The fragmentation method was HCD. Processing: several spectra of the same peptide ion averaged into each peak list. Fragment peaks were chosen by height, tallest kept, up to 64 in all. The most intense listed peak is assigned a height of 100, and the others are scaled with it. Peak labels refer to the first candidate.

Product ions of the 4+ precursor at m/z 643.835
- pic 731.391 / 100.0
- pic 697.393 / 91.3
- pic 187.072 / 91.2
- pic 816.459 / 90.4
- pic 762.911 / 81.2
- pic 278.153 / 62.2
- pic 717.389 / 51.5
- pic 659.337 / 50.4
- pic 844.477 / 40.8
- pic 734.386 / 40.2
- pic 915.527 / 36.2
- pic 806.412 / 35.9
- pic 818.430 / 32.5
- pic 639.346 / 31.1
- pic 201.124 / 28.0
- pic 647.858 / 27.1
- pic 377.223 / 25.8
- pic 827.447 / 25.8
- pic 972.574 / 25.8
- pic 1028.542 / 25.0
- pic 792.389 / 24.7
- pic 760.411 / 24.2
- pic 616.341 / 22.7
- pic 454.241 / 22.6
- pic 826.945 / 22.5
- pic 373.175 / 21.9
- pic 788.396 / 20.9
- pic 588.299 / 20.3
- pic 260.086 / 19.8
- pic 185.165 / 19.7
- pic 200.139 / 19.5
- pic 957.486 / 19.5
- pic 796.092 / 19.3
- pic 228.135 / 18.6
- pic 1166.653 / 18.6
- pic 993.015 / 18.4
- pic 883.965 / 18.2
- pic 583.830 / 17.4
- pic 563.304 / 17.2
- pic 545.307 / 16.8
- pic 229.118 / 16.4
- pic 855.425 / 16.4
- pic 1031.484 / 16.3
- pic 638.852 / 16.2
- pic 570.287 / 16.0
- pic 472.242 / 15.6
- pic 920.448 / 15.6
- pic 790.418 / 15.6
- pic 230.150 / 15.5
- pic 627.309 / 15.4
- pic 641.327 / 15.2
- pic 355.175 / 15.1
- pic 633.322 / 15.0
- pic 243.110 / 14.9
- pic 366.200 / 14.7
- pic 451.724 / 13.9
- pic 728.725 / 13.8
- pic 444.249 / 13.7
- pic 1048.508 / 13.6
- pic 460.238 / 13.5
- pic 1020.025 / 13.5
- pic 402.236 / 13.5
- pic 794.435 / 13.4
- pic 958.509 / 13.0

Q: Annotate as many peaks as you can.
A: y(6) 731.39 | y(12)++ 697.39 | b(2) 187.07 | y(13)++ 762.91 | y(2) 278.15 | b(7) 659.34 | y(7) 844.48 | b(8) 806.41 | y(14)-NH3++ 818.43 | y(11)++ 647.86 | y(3) 377.22 | y(7)-NH3 827.45 | y(8) 972.57 | y(18)++ 1028.54 | int. PAWV 454.24 | y(14)++ 826.95 | b(8)-H2O 788.40 | b(6) 588.30 | int. KA 200.14 | y(21)+++ 796.09 | int. VQ 228.14 | y(10) 1166.65 | y(17)++ 993.02 | y(15)++ 883.97 | y(10)++ 583.83 | y(4) 563.30 | b(10)-NH3 1031.48 | b(6)-H2O 570.29 | b(9) 920.45 | int. TK 230.15 | b(7)-H2O 641.33 | int. PAW 355.18 | int. NQ 243.11 | y(6)++ 366.20 | b(9)-H2O++ 451.72 | y(19)+++ 728.73 | b(10) 1048.51 | int. ETTK 460.24 | y(18)-NH3++ 1020.03 | int. TTKA 402.24

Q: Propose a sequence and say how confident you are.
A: GETTKAAFNQMVQGHKLPAWVMK
Match probability: 99%

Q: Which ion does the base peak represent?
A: You are looking at y(6) at m/z 731.391, which corresponds to the last 6 residues (PAWVMK), charge 1+.

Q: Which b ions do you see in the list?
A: b2, b6, b7, b8, b9 and b10.

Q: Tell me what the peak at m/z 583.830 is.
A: That peak, m/z 583.830, is y(10)++: the last 10 residues (GHKLPAWVMK), charge 2+.